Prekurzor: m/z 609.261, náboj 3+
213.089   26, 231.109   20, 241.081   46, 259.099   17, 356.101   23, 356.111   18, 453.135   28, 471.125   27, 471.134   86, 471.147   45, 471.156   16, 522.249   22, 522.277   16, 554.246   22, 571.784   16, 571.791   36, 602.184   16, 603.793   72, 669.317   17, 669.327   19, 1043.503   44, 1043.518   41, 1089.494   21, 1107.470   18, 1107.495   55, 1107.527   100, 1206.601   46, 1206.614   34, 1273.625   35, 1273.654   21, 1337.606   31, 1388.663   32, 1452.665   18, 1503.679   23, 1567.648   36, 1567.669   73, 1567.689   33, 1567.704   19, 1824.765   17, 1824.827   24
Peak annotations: y8+ (1107.495), y9+ (1206.601), y9++ (603.793), y10+ (1337.606), y10++ (669.317), y11+ (1452.665), y12+ (1567.669), y8-CH4SO+ (1043.518), y8-H2O+ (1089.494), y9-CH4SO++ (571.791), y10-CH4SO+ (1273.625), y12-CH4SO+ (1503.679), b2-H2O+ (241.081), b3-H2O+ (356.111), b4-H2O+ (471.134), b5-H2O+ (602.184)
Interpretation: EEDDMVEM[+15.9949]EEERLR
Certainty: probable, 90%
Other contenders: none
Formula: C71H116N20O32S2; Calculated mass: 1824.7506 Da; Protein: Nucleobindin-2 (NUCB2, P80303); Residues: 283-296; Taxon: Homo sapiens

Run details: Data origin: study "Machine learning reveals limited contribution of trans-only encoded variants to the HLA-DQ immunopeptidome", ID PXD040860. Origin (species): Homo sapiens. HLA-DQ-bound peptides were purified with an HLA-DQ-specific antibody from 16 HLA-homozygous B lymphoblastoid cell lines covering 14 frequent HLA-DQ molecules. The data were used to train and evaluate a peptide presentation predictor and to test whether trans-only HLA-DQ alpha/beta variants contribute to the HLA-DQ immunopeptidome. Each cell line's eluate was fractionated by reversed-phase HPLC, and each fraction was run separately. Sample conditions: run type: fraction series; strain: IHW09023; material: HLA-homozygous B lymphoblastoid cells; medium: RPMI with 15% fetal bovine serum and sodium pyruvate; extract: HLA-DQ-bound peptides (SPVL3 antibody affinity eluate); fraction: RP-HPLC fraction 21. Keep in mind that nobody digested this sample with a protease before measuring it. MS instrument: TripleTOF 5600.